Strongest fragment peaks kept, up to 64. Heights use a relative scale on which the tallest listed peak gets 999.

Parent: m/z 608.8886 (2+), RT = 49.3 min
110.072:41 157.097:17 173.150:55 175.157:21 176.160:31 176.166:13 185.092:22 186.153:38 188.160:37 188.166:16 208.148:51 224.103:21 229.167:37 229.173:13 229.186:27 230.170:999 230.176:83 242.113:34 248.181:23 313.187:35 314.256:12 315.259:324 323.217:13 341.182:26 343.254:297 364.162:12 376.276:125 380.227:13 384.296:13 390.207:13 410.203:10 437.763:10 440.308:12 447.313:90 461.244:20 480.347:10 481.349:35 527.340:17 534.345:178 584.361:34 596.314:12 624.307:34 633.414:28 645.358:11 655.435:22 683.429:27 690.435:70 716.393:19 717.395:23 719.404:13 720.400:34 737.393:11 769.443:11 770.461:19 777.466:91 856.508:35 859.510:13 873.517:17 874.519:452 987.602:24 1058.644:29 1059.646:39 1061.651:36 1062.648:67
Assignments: 376.276 = y1 | 447.313 = y2 | 534.345 = y3 | 633.414 = y4 | 690.435 = y5 | 777.466 = y6 | 874.519 = y7 | 437.763 = y7²⁺ | 343.254 = b1 | 440.308 = b2 | 527.340 = b3 | 584.361 = b4 | 683.429 = b5 | 770.461 = b6 | 856.508 = y7-H2O | 315.259 = a1 | 655.435 = a5 | 157.097 = int GV | 185.092 = int PS | 224.103 = int PSG-H2O | 242.113 = int PSG | 341.182 = int PSGV | 230.170 = intact tag
Top hit: [TMT6plex]-LPSGVSAK[TMT6plex] (99%)
Modified residues: a TMT 6/10/11-plex tag on the N-terminus and a TMT 6/10/11-plex tag on K8
Chemical formula: C49[13C]8H99N11[15N]2O15
Calculated mass: 1215.7593 Da
Intensity explained: 73%
Bond coverage: 7 of 7
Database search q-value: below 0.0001
Source protein: RRP12-like protein (RRP12, Q5JTH9)
Precursor neutral mass: 1215.763 Da

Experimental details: Sampled organism(s): Homo sapiens. Sample details: run type: fraction series; material: cells; fraction: 6. Proteins were proteolysed with trypsin. Measured on Q Exactive HF (HCD).